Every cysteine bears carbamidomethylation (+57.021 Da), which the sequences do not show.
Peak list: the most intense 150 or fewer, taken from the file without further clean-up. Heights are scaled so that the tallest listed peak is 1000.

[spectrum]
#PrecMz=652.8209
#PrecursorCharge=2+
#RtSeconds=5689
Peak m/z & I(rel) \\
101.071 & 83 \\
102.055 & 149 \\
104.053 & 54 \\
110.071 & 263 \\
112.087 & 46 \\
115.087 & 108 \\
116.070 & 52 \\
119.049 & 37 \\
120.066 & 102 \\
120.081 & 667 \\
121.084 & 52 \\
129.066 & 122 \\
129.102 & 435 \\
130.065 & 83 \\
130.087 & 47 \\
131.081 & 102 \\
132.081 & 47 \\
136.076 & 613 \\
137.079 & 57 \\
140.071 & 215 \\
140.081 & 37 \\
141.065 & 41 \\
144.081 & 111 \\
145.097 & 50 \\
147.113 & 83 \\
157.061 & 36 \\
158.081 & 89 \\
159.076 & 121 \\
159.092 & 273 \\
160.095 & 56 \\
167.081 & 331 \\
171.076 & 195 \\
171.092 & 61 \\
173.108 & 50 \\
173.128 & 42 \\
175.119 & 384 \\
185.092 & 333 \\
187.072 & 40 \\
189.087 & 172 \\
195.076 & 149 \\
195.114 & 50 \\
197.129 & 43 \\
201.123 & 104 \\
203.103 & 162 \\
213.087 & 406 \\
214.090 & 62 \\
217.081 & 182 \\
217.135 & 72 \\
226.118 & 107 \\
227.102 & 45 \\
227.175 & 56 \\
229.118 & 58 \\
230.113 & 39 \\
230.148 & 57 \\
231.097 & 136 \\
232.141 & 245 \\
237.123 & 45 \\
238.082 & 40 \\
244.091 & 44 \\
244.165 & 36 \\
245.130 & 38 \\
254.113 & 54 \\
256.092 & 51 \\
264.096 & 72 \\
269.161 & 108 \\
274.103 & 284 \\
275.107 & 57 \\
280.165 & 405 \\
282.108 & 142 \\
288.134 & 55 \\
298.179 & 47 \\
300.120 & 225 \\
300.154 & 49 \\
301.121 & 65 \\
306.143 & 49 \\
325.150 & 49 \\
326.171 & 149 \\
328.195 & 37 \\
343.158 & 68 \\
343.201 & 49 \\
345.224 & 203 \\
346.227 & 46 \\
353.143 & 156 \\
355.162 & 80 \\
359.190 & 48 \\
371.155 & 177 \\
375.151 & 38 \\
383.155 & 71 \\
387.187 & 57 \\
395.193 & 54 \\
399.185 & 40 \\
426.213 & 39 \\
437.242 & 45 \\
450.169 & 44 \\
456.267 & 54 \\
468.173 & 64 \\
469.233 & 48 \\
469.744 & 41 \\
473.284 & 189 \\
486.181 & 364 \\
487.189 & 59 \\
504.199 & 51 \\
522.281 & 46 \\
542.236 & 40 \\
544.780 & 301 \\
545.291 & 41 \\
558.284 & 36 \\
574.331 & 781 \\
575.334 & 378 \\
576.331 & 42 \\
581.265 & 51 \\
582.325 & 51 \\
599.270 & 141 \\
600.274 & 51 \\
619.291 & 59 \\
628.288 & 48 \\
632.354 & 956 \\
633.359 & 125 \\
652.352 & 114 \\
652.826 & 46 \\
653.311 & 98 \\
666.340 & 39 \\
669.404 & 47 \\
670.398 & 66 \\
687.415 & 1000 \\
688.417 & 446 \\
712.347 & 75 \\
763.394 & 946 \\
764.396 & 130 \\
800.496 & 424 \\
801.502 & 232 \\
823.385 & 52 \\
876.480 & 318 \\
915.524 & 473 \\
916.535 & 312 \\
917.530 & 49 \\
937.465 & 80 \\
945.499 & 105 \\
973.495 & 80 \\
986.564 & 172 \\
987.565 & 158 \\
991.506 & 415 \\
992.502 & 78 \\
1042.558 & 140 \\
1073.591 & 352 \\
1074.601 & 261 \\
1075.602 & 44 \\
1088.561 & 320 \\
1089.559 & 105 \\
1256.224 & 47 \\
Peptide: TDPS[Formyl]IMGGMIVR [0.90]
PTMs: formylation on S4
Elemental formula: C54H93N15O18S2
Calculated mass: 1303.6264 Da
Precursor error: +0.6 ppm
Intensity explained: 21%
Bond coverage: 6 of 11
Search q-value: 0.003
Measured neutral mass: 1303.627 Da
Order taken from the database: T1-D2, G7-V11
Peak identities:
| m/z | ion |
|---|---|
| 104.053 | imm(M) |
| 112.087 | imm(R-NH3) |
| 175.119 | y1 |
| 189.087 | a2 |
| 217.081 | b2 |
| 326.171 | int(PS[Formyl]I) |
| 544.780 | y10(2+) |
| 632.354 | y6 |
| 633.359 | y6+i |
| 763.394 | y7 |
| 764.396 | y7+i |
| 876.480 | y8 |
| 973.495 | y9-H2O |
| 991.506 | y9 |
| 992.502 | y9+i |
| 1088.561 | y10 |
| 1089.559 | y10+i |

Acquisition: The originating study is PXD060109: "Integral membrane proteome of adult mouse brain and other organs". The biological source of the sample is Mus musculus. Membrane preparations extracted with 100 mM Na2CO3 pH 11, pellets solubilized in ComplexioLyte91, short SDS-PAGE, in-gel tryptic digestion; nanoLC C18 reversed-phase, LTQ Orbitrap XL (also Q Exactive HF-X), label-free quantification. Sample details: genotype: wild type; material: heart; extract: integral membrane fraction (carbonate-extracted); time: adult. Peptides were generated by digestion with trypsin.